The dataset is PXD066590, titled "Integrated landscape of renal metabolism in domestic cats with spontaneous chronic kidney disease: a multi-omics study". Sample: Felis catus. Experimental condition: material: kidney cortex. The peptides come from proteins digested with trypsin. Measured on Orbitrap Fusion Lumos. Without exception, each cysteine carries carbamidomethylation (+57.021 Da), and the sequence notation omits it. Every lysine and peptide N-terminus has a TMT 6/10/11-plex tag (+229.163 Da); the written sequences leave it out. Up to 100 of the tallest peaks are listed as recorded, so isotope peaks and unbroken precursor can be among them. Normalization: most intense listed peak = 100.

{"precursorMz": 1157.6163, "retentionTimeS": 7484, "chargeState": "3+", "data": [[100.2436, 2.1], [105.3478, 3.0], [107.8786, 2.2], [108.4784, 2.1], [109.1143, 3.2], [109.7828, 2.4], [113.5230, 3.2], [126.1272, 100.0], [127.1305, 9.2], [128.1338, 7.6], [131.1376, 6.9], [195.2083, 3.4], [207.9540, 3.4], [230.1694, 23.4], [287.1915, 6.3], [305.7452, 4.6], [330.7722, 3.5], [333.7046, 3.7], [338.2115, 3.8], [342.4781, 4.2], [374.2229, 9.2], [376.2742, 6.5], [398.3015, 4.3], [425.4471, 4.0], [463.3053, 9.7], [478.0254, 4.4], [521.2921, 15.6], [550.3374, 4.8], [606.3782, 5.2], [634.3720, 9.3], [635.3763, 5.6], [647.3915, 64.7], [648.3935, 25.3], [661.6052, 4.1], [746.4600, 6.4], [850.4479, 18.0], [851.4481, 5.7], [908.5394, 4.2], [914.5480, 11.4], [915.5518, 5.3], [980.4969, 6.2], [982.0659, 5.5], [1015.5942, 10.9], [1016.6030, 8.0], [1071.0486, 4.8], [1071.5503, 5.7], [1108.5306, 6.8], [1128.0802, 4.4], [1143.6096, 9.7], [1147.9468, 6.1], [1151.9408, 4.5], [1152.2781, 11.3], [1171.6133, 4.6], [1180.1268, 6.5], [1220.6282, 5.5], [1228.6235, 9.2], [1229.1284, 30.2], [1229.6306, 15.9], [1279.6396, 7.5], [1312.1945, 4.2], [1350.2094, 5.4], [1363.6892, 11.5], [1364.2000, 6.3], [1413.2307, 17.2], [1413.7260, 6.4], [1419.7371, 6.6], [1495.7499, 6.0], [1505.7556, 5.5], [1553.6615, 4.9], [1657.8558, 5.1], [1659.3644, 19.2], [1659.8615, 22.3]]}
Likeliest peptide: GSFITDEEQSVSPRPAPLLSDTPAVPSSK
Reliability: 99%
Formula: C147[13C]8H250N36[15N]2O51
Mass error: -2.2 ppm
Matched intensity: 60%
Cleavages seen: 14 of 28
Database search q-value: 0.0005
Source protein: Alpha-methylacyl-CoA racemase (SLC45A2, A0ABI7Y157)
Location: 313-341
Taxon: Felis catus
Observed mass: 3469.827 Da
Explained peaks:
  376.2742 y1
  463.3053 y2
  550.3374 y3
  647.3915 y4
  746.4600 y5
  914.5480 y7
  1015.5942 y8
  287.1915 b1
  374.2229 b2
  521.2921 b3
  634.3720 b4
  850.4479 b6
  1108.5306 b8
  1071.0486 b18^2
  1228.6235 b21^2
  1495.7499 b27-18^2
  606.3782 a4
  1151.9408 precursor-17^3
  230.1694 intact tag
  126.1272 reporter ion
  127.1305 reporter ion
  128.1338 reporter ion
  131.1376 reporter ion
  635.3763 b4 13C
  648.3935 y4 13C
  851.4481 b6 13C
  915.5518 y7 13C
  1016.6030 y8 13C
  1071.5503 b18^2 13C
  1152.2781 precursor-17^3 13C